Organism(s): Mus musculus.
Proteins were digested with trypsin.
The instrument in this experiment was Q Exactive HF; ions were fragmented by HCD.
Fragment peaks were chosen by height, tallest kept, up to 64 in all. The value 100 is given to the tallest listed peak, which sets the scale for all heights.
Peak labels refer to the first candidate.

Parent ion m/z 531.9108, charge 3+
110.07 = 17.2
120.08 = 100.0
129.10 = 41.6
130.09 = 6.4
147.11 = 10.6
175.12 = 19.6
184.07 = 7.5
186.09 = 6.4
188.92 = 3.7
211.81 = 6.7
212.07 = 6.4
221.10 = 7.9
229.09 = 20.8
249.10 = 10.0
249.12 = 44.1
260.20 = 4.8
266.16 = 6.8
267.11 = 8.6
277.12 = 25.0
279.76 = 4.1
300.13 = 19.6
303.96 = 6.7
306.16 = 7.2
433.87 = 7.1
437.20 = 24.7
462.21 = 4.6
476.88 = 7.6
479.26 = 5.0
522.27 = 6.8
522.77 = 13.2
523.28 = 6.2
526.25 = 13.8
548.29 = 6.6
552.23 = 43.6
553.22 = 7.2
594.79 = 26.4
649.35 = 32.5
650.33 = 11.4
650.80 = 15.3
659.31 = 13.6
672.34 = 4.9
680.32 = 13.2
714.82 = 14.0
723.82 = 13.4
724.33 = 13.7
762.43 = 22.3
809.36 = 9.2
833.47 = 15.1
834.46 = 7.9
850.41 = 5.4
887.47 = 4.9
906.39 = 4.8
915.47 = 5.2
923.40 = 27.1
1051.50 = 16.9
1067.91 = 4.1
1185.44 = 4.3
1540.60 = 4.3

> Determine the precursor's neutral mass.
Applying (m/z − 1.00728) × 3 yields 1592.711 Da.

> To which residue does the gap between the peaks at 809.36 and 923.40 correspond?
The gap amounts to 114.04; the matching residue is asparagine (N) at residue mass 114.04.

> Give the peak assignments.
y1 = 175.12, y2 = 306.16, y3 = 437.20, y4 = 552.23, y5 = 680.32, y6 = 809.36, y7 = 923.40, y7^2 = 462.21, y8 = 1051.50, y8^2 = 526.25, y9^2 = 594.79, y10^2 = 659.31, y11^2 = 723.82, b2 = 277.12, y7-NH3 = 906.39, y10-NH3^2 = 650.80, y11-H2O^2 = 714.82, a2 = 249.12, internal EH-H2O = 249.10, internal HK = 266.16, internal EH = 267.11, immonium H = 110.07, immonium F = 120.08, y11^2 isotope = 724.33

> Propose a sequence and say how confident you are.
FEEHKNEKDMMR (0.99)
Likely also present: NNAITMNKR (2+, m/z 531.28): b2 = 229.09, b3 = 300.13, y5 = 649.35, y6 = 762.43, y7 = 833.47